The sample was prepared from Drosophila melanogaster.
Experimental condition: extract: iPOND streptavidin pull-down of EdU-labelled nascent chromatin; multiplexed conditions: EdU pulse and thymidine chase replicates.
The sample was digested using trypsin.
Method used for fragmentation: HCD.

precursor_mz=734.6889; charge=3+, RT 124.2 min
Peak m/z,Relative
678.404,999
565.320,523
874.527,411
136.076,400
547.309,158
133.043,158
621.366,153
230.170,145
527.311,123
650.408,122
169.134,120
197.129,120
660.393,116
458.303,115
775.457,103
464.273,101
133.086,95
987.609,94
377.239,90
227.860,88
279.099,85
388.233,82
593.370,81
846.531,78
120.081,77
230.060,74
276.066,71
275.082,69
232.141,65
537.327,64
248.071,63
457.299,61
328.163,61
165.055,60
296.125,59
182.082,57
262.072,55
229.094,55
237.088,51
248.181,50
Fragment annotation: 182.08: y1; 296.13: y2; 377.24: b1; 464.27: b2; 565.32: b3; 678.40: b4; 775.46: b5; 874.53: b6; 987.61: b7; 279.10: y2-NH3; 547.31: b3-H2O; 660.39: b4-H2O; 537.33: a3; 650.41: a4; 846.53: a6; 169.13: PV-CO internal; 197.13: PV internal; 229.09: NN internal; 230.06: SC(cam)-H2O internal; 248.07: SC(cam) internal; 275.08: C(cam)N internal; 328.16: NNV internal; 120.08: immonium F; 133.04: immonium C(cam); 136.08: immonium Y; 230.17: cleaved tag
Putative peptide: (tmt)-FSTLPVLSC(cam)GQNNVC(cam)NY (secure, 99%)
Monoisotopic mass: 2201.0448 Da
Precursor mass error: +0.0 ppm
Intensity explained: 79%
Precursor neutral mass: 2201.045 Da
Termini: one end was not made by the enzyme